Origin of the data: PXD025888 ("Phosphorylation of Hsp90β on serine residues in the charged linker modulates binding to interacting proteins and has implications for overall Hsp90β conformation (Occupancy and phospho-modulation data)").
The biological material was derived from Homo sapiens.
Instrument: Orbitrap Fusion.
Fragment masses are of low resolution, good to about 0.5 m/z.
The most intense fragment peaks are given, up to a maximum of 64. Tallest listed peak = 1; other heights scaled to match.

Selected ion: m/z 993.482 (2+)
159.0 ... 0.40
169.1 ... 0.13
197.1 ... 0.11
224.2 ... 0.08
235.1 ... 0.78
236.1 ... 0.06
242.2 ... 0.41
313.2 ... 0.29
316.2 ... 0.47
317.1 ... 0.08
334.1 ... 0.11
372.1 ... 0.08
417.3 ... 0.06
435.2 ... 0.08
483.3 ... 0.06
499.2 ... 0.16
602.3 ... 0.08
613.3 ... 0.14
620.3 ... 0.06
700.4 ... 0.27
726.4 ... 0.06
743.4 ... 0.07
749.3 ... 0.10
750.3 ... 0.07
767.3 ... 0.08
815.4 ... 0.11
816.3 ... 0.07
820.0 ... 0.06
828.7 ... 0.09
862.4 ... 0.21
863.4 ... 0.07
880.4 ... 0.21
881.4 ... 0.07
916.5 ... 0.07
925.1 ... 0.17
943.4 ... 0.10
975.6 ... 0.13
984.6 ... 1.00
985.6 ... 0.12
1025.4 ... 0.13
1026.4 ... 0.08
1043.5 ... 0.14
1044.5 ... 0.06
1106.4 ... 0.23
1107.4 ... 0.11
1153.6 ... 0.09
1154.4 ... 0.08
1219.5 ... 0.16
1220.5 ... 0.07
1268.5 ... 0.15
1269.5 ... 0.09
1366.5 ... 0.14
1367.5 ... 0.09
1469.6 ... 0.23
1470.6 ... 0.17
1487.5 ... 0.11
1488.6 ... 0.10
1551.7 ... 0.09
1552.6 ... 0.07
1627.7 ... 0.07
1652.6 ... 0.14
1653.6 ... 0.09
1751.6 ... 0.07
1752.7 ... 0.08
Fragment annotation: y2 (242.2) | y3 (313.2) | y4 (499.2) | y5 (613.3) | y6 (700.4) | y7 (815.4) | y8 (943.4) | y9 (1106.4) | y10 (1219.5) | y11 (1366.5) | y13 (1551.7) | y16^2+ (925.1) | b2 (235.1) | b3 (334.1) | b4 (435.2) | b6 (620.3) | b7 (767.3) | b8 (880.4) | b9 (1043.5) | b13 (1487.5) | y2-H2O (224.2) | b3-H2O (316.2) | b4-H2O (417.3) | b6-H2O (602.3) | b7-H2O (749.3) | b8-H2O (862.4) | b9-H2O (1025.4) | b10-H2O (1153.6) | b11-H2O (1268.5) | p-H2O^2+ (984.6) | imm. W (159.0) | y7 isotope (816.3) | b8 isotope (881.4) | b9 isotope (1044.5) | y9 isotope (1107.4) | b10-H2O isotope (1154.4) | y10 isotope (1220.5) | b11-H2O isotope (1269.5) | y11 isotope (1367.5) | b13 isotope (1488.6) | y13 isotope (1552.6)
Likeliest peptide: HPVTGQFLYQDSNWASK[Label:13C(6)15N(2)]
Confidence: 99%
Modifications: a heavy SILAC label on K17
Theoretical neutral mass: 1984.9523 Da
Protein's organism: Homo sapiens
Order not shown by the fragments: G5-Q6, S16-K17